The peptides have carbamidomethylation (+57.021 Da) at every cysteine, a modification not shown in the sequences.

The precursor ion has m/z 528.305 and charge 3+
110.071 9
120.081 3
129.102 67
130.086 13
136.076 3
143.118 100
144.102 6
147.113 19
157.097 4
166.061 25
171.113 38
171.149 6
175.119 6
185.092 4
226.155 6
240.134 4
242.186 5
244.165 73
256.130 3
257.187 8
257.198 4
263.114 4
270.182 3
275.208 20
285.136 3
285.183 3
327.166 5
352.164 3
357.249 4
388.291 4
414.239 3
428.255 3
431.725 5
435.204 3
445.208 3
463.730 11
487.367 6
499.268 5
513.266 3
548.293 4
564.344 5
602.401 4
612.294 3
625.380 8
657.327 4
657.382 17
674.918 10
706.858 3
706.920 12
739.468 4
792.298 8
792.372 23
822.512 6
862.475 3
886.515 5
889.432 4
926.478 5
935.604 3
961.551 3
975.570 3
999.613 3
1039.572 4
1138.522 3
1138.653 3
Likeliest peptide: AVVGEKIM(+15.99)HDVIKK (0.99)
Modified residues: oxidation on M8
Molecular formula: C70H123N19O20S
Calculated monoisotopic mass: 1581.8912 Da
Bonds covered: 6 of 13
Source protein: Syntaxin-binding protein 1 (STXBP1, P61764)
Location: 8-21
Protein's organism: Homo sapiens
Neutral mass: 1581.893 Da
Stretches of unproven order: A1-V2, G4-D10
Peak labels:
* 110.07 = H immonium
* 129.10 = y1-H2O
* 130.09 = y1-NH3
* 143.12 = a2
* 147.11 = y1
* 171.11 = b2
* 242.19 = a3
* 257.20 = y2-H2O
* 270.18 = b3
* 275.21 = y2
* 352.16 = internal-HDV
* 388.29 = y3
* 487.37 = y4

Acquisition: The sample was sourced from Homo sapiens. Experimental condition: clinical group: histologically normal; time: adult; material: frontal cortex; extract: basic reversed-phase peptide fractionation; method: basic reversed-phase fractionation, LTQ Orbitrap Elite; fraction: 16. Digestion of the proteins employed trypsin. Precursor fragmentation: HCD.